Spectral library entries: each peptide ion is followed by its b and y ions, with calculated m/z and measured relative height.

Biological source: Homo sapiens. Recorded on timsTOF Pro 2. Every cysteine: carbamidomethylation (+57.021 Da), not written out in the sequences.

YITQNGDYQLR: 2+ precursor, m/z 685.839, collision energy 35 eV
277.155 : 35 b2
288.203 : 28 y2
378.202 : 19 b3
416.262 : 15 y3
506.261 : 5 b4
579.325 : 52 y4
620.304 : 29 b5
677.325 : 32 b6
694.352 : 25 y5
751.373 : 100 y6
865.416 : 89 y7
993.475 : 14 y8
1094.522 : 92 y9
1207.607 : 20 y10

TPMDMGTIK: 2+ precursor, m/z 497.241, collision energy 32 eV
361.245 : 53 y3
418.266 : 47 y4
445.175 : 41 b4
549.307 : 36 y5
633.237 : 43 b6
664.333 : 100 y6
734.285 : 58 b7
795.374 : 38 y7
892.427 : 48 y8

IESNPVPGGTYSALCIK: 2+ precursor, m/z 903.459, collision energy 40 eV
243.134 : 65 b2
330.166 : 100 b3
444.209 : 65 b4
541.262 : 93 b5
640.330 : 73 b6
691.381 : 82 y6
851.426 : 82 b9
854.444 : 55 y7
952.473 : 31 b10
1012.513 : 61 y9
1069.535 : 80 y10
1115.537 : 70 b11
1166.587 : 53 y11
1202.569 : 14 b12
1362.709 : 61 y13

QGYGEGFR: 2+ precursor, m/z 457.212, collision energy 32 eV
379.209 : 52 y3
508.251 : 48 y4
565.273 : 100 y5
728.336 : 66 y6
785.358 : 59 y7

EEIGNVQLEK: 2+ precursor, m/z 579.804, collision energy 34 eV
259.092 : 96 b2
276.155 : 85 y2
372.177 : 47 b3
389.239 : 78 y3
517.298 : 100 y4
616.366 : 44 y5
642.309 : 21 b6
730.409 : 51 y6
770.368 : 58 b7
787.431 : 94 y7
900.515 : 96 y8

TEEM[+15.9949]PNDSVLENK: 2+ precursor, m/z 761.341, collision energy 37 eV
231.098 : 31 b2
360.140 : 80 b3
390.198 : 24 y3
503.282 : 23 y4
507.176 : 23 b4
602.351 : 28 y5
689.383 : 36 y6
718.271 : 44 b6
804.410 : 41 y7
833.298 : 20 b7
918.453 : 33 y8
1015.505 : 100 y9
1019.399 : 20 b9
1132.483 : 31 b10
1261.525 : 11 b11
1291.583 : 35 y11

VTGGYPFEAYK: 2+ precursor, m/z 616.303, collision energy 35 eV
310.176 : 63 y2
381.213 : 38 y3
478.230 : 64 b5
510.256 : 92 y4
657.324 : 55 y5
722.351 : 53 b7
754.377 : 57 y6
917.440 : 42 y7
922.430 : 72 b9
974.462 : 20 y8
1031.483 : 100 y9
1132.531 : 34 y10

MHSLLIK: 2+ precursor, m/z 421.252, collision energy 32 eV
260.197 : 52 y2
269.107 : 100 b2
356.139 : 53 b3
373.281 : 46 y3
469.223 : 84 b4
573.397 : 37 y5
582.307 : 26 b5
710.456 : 21 y6

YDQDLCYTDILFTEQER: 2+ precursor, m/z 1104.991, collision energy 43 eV
279.098 : 50 b2
304.162 : 60 y2
407.156 : 66 b3
432.220 : 44 y3
522.183 : 100 b4
561.263 : 27 y4
635.267 : 63 b5
662.310 : 67 y5
795.298 : 21 b6
809.379 : 94 y6
922.463 : 65 y7
958.361 : 18 b7
1035.547 : 47 y8
1150.574 : 38 y9
1251.622 : 31 y10
1287.520 : 22 b10
1547.672 : 17 b12
1574.716 : 8 y12

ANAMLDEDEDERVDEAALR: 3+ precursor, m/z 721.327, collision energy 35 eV
257.124 : 44 b3
388.165 : 42 b4
501.249 : 31 b5
529.783 : 59 y9^2
559.320 : 34 y5
651.818 : 53 y11^2
674.347 : 38 y6
773.853 : 31 y13^2
831.366 : 36 y14^2
887.908 : 52 y15^2
953.428 : 100 y16^2
988.947 : 23 y17^2

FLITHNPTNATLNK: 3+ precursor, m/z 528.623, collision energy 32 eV
374.240 : 25 y3
381.211 : 96 y7^2
475.292 : 76 b4
546.325 : 72 y5
612.350 : 49 b5
660.367 : 72 y6
662.354 : 74 y12^2
662.356 : 86 b12^2
761.415 : 41 y7
858.468 : 100 y8
972.511 : 26 y9
1210.621 : 25 b11